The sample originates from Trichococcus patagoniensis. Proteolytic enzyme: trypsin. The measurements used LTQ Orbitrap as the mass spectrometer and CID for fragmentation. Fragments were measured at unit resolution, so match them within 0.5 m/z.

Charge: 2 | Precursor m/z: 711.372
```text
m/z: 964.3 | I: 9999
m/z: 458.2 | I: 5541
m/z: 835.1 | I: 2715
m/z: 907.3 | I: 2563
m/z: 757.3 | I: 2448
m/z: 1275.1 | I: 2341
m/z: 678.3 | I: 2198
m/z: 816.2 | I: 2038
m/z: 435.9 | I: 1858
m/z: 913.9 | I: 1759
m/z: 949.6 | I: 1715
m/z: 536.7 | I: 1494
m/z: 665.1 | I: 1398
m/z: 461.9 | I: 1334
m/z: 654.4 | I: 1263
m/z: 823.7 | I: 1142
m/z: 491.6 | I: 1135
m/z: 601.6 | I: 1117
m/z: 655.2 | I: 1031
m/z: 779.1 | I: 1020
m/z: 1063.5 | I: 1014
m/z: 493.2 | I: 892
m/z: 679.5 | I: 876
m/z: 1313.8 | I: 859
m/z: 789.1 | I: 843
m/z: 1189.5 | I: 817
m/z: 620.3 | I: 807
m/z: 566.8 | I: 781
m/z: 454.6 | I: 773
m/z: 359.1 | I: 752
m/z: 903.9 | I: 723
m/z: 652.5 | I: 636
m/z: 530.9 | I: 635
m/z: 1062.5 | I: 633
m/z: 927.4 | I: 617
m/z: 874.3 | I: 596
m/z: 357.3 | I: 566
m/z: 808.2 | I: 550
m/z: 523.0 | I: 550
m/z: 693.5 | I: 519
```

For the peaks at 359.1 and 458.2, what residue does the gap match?
Delta = 99.1; match: valine (V) (residue mass 99.1).

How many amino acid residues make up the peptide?
13 residues in total.

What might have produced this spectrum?
GGPFVGEIFEELK - 99%

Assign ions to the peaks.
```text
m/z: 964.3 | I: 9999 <y(8)>
m/z: 458.2 | I: 5541 <b(5)>
m/z: 835.1 | I: 2715 <unassigned>
m/z: 907.3 | I: 2563 <y(7)>
m/z: 757.3 | I: 2448 <b(8)>
m/z: 1275.1 | I: 2341 <unassigned>
m/z: 678.3 | I: 2198 <unassigned>
m/z: 816.2 | I: 2038 <unassigned>
m/z: 435.9 | I: 1858 <unassigned>
m/z: 913.9 | I: 1759 <unassigned>
m/z: 949.6 | I: 1715 <unassigned>
m/z: 536.7 | I: 1494 <unassigned>
m/z: 665.1 | I: 1398 <y(5)>
m/z: 461.9 | I: 1334 <unassigned>
m/z: 654.4 | I: 1263 <y(11) 2+>
m/z: 823.7 | I: 1142 <unassigned>
m/z: 491.6 | I: 1135 <unassigned>
m/z: 601.6 | I: 1117 <unassigned>
m/z: 655.2 | I: 1031 <unassigned>
m/z: 779.1 | I: 1020 <unassigned>
m/z: 1063.5 | I: 1014 <y(9)>
m/z: 493.2 | I: 892 <unassigned>
m/z: 679.5 | I: 876 <unassigned>
m/z: 1313.8 | I: 859 <unassigned>
m/z: 789.1 | I: 843 <unassigned>
m/z: 1189.5 | I: 817 <unassigned>
m/z: 620.3 | I: 807 <unassigned>
m/z: 566.8 | I: 781 <unassigned>
m/z: 454.6 | I: 773 <y(7) 2+>
m/z: 359.1 | I: 752 <b(4)>
m/z: 903.9 | I: 723 <unassigned>
m/z: 652.5 | I: 636 <unassigned>
m/z: 530.9 | I: 635 <unassigned>
m/z: 1062.5 | I: 633 <unassigned>
m/z: 927.4 | I: 617 <unassigned>
m/z: 874.3 | I: 596 <unassigned>
m/z: 357.3 | I: 566 <unassigned>
m/z: 808.2 | I: 550 <unassigned>
m/z: 523.0 | I: 550 <unassigned>
m/z: 693.5 | I: 519 <unassigned>
```